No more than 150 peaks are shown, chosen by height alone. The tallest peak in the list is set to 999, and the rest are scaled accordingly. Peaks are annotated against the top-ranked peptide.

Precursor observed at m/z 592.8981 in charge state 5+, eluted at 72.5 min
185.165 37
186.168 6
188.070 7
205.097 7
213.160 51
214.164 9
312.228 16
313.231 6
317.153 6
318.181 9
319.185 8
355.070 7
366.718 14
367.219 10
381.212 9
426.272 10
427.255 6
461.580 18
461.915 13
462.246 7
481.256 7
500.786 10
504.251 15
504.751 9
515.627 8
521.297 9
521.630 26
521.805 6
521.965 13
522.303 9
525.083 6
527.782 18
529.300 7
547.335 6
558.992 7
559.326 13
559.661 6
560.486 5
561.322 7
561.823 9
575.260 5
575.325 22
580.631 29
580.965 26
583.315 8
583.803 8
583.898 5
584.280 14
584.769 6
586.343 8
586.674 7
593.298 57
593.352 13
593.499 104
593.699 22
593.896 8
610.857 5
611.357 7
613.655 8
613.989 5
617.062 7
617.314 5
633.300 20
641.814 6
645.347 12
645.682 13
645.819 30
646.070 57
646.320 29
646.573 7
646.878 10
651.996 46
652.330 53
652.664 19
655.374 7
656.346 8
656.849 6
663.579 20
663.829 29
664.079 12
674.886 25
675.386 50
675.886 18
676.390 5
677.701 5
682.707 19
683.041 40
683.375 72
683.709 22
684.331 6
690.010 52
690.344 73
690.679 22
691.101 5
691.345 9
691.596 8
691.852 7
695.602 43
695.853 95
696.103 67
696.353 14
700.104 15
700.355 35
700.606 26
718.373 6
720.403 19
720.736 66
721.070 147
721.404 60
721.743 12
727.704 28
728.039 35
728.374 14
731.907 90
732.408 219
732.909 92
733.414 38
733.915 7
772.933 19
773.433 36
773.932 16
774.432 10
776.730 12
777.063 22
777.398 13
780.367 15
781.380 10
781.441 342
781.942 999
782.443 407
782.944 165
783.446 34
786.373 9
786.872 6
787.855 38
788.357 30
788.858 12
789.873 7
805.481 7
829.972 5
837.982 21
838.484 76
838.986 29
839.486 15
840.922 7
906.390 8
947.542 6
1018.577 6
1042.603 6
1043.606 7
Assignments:
690.344,b19+++ 13C
652.330,b18+++ 13C
690.010,b19+++
651.996,b18+++
728.039,b20+++ 13C
580.631,b16+++
727.704,b20+++
580.965,b16+++ 13C
777.063,b21+++ 13C
690.679,b19+++ 13C2
633.300,y5
652.664,b18+++ 13C2
461.580,b13+++
780.367,y6
504.251,y8++
728.374,b20+++ 13C2
461.915,b13+++ 13C
777.398,b21+++ 13C2
776.730,b21+++
381.212,y3
504.751,y8++ 13C
613.655,b17+++
789.873,y13++
462.246,b13+++ 13C2
317.153,y5++
613.989,b17+++ 13C
Candidate peptides:
1) ARTNGRDAIVRGDLEDVDNLFHDAKY [fairly confident]
Mods: none
Elemental formula: C126H198N40O43
Precursor error: +0.2 ppm
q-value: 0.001
Organism: Chlamydomonas reinhardtii

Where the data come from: Sampled organism(s): Chlamydomonas reinhardtii. Co-fractionation and crosslinking mass spectrometry to discover conserved protein complexes in Chlamydomonas reinhardtii. A native cell extract was separated by size exclusion chromatography. Each fraction was crosslinked with DSSO and digested with trypsin or chymotrypsin, and each digest was run twice. Experimental condition: run type: fraction series; strain: UTEX 90; material: whole-cell native extract; treatment: DSSO crosslinking (0.5 mM, 1 hour); extract: size exclusion chromatography fraction of native extract; fraction: SEC fraction 16. Enzymatic digestion was performed using chymotrypsin. Mass spectrometer Orbitrap Fusion Lumos, fragmentation CID.